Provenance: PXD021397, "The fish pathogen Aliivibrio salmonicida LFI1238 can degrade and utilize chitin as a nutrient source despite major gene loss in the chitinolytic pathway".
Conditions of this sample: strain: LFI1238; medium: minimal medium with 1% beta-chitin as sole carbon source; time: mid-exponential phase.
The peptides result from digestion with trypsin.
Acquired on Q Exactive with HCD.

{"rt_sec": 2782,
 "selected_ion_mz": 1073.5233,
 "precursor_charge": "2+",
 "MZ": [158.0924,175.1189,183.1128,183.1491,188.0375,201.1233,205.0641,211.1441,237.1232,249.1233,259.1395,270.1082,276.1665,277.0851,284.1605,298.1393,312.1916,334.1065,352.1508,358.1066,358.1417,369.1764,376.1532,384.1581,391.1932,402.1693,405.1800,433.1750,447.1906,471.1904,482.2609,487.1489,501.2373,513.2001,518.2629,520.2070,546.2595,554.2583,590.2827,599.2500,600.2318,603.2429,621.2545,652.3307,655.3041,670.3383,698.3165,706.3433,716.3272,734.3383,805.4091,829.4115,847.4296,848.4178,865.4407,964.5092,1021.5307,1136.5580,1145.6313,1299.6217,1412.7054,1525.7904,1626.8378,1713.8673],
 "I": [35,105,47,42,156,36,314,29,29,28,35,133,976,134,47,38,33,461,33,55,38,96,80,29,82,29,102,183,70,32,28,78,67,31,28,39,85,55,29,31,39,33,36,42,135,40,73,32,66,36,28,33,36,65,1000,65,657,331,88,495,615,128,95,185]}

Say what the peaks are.
175.1189 (y1 +R) | 276.1665 (y2 +T) | 391.1932 (y3 +D) | 554.2583 (y4 +Y) | 655.3041 (y5 +T) | 865.4407 (y7 +PI) | 964.5092 (y8 +V) | 1021.5307 (y9 +G) | 1136.5580 (y10 +D) | 1299.6217 (y11 +Y) | 1412.7054 (y12 +L) | 1525.7904 (y13 +I) | 1626.8378 (y14 +T) | 1713.8673 (y15 +S) | 205.0641 (b2 +GM[Oxidation]) | 334.1065 (b3 +E) | 433.1750 (b4 +V) | 520.2070 (b5 +S) | 621.2545 (b6 +T) | 734.3383 (b7 +I) | 847.4296 (b8 +L) | 158.0924 (y1-NH3) | 259.1395 (y2-NH3) | 848.4178 (y7-NH3) | 805.4091 (y14-NH3++) | 270.1082 (b3-CH4SO) | 369.1764 (b4-CH4SO) | 603.2429 (b6-H2O) | 670.3383 (b7-CH4SO) | 716.3272 (b7-H2O) | 829.4115 (b8-H2O) | 405.1800 (a4) | 706.3433 (a7) | 183.1491 (internal PI-CO) | 211.1441 (internal PI) | 277.0851 (internal M[Oxidation]E) | 312.1916 (internal PIT) | 358.1417 (internal M[Oxidation]EV-H2O) | 376.1532 (internal M[Oxidation]EV) | 590.2827 (internal PITYD)

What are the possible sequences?
GM[Oxidation]EVSTILYDGVPITYDTR
Confidence: confident

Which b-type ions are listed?
b2, b3, b4, b5, b6, b7 and b8.

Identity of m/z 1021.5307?
Ion: y9. m/z: 1021.5307. Corresponds to the last 9 residues (GVPITYDTR), charge 1+.